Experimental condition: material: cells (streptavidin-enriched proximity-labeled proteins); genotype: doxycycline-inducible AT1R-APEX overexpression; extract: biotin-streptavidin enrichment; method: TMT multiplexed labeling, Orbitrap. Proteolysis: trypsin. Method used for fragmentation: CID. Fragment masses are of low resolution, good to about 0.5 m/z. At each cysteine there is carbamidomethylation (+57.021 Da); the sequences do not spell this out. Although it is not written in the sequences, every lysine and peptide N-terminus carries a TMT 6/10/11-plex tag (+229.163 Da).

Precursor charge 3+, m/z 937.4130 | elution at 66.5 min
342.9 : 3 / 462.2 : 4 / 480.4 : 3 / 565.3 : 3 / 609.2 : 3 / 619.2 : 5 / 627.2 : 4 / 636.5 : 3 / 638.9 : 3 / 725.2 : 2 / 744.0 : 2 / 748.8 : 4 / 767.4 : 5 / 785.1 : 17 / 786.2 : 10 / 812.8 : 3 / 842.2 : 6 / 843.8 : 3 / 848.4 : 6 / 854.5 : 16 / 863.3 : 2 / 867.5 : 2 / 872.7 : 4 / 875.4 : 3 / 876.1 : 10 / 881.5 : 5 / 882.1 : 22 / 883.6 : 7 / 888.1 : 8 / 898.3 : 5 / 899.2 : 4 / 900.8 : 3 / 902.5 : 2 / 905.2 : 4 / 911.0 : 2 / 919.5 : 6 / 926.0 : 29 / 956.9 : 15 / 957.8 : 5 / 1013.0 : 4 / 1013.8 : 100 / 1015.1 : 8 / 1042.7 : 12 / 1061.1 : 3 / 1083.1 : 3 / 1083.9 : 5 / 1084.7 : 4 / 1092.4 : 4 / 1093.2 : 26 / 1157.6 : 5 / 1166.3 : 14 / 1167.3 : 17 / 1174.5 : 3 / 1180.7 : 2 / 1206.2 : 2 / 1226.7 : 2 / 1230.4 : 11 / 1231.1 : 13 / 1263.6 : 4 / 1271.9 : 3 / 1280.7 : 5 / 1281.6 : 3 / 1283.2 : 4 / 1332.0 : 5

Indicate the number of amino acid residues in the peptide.
The peptide is 22 residues long.

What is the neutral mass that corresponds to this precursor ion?
In daltons, 2809.217, from (m/z − 1.00728) × 3.

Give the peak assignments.
y4 480.4
y5 +F 627.2
y7 +GT 785.1
y11 1263.6
b7 1174.5
b14²⁺ 956.9
b15²⁺ +I 1013.8
b18²⁺ +GTF 1166.3
b19²⁺ +Q 1230.4
b20²⁺ +T 1280.7
y4-H2O 462.2
y7-H2O 767.4
y7 isotope 786.2

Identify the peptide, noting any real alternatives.
VECYDYDNDGSHDLIGTFQTTM
Confidence in the match: very high

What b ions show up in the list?
b7, b14, b15, b18, b19 and b20.